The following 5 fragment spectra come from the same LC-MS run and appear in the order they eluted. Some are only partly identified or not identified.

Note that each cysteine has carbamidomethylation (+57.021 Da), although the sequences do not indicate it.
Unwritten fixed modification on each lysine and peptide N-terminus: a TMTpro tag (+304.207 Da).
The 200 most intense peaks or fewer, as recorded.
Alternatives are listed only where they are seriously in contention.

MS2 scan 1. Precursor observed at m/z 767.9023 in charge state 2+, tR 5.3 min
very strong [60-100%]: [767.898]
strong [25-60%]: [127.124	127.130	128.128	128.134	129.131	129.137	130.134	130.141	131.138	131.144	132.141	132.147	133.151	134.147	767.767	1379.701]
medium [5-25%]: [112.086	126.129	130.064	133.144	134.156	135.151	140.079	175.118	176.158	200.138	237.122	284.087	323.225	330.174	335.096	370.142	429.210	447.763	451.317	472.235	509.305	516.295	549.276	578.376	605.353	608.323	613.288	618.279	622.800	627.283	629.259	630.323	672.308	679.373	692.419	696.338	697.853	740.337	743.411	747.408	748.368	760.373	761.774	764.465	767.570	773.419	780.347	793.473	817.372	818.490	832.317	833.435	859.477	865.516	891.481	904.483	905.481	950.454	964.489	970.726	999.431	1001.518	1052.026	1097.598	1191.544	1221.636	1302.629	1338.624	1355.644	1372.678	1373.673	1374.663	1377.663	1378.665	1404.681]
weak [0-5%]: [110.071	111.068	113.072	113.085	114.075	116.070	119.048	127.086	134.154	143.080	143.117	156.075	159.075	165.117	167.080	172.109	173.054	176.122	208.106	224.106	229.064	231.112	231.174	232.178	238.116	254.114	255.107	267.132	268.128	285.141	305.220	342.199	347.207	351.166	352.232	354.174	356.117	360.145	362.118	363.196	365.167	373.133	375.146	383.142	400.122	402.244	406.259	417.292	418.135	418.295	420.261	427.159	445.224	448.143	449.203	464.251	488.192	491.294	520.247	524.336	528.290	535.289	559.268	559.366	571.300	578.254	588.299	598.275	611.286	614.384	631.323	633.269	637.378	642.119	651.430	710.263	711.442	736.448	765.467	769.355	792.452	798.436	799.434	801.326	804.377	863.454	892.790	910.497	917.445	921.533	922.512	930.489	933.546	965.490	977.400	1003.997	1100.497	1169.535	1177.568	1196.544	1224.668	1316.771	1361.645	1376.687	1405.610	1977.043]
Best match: unassigned

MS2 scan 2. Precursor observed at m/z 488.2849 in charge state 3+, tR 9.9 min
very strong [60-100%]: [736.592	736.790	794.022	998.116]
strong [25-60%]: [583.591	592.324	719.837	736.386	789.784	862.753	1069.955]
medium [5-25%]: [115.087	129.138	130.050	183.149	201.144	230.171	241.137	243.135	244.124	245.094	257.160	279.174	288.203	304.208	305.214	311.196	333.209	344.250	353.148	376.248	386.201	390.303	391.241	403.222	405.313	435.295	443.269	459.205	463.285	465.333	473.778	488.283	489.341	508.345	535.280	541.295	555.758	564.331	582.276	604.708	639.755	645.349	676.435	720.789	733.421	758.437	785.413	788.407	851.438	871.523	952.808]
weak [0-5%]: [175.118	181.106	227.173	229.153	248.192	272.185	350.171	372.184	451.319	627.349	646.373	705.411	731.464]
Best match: unidentified

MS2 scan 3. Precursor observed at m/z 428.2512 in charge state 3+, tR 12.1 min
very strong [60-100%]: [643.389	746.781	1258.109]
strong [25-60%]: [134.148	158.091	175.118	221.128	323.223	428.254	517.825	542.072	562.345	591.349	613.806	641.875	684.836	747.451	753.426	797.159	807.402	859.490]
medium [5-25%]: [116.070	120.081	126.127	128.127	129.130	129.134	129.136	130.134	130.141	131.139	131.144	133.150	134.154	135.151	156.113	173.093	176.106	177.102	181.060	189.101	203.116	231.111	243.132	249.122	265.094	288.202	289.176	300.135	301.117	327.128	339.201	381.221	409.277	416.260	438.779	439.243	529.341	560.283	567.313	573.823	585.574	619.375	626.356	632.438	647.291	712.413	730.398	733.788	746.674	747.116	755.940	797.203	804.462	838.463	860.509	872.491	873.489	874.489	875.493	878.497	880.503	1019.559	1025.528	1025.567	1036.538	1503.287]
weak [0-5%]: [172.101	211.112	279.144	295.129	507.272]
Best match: no confident match

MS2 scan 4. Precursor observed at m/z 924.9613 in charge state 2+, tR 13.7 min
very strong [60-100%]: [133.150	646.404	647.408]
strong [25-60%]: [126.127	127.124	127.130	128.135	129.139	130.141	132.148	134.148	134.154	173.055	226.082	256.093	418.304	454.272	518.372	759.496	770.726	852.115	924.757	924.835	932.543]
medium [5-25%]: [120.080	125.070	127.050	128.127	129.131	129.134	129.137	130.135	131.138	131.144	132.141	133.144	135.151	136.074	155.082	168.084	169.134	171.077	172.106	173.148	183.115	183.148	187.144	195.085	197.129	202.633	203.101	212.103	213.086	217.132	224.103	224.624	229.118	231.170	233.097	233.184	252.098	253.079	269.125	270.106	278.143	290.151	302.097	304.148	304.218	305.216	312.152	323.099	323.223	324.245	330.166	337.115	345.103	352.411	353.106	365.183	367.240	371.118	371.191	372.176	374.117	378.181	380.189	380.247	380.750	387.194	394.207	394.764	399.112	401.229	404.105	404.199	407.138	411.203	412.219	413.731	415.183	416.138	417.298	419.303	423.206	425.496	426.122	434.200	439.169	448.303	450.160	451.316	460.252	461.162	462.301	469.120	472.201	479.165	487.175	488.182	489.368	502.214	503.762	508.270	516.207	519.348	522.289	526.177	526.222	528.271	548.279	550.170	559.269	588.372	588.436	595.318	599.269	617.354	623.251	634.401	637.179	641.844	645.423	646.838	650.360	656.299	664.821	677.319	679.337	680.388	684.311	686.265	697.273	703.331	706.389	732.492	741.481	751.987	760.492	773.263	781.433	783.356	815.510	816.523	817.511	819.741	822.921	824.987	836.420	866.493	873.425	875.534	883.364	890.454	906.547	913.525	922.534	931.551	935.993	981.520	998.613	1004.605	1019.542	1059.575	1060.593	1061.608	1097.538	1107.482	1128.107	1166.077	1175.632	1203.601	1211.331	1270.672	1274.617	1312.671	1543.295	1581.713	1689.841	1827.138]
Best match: no confident match

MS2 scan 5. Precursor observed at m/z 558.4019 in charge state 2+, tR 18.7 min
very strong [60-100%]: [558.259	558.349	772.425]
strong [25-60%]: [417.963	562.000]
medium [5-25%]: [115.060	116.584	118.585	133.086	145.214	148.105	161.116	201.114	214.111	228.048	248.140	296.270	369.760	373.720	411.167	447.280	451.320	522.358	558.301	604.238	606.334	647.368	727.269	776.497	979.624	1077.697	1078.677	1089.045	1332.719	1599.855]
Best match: unassigned

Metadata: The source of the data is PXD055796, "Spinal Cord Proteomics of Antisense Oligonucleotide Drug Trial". Organism(s): Homo sapiens. Sample conditions: run type: fraction series; material: spinal cord tissue; extract: high-pH reversed-phase peptide fraction; fraction: 62. The peptides come from proteins digested with trypsin. These are HCD spectra acquired on Orbitrap Astral.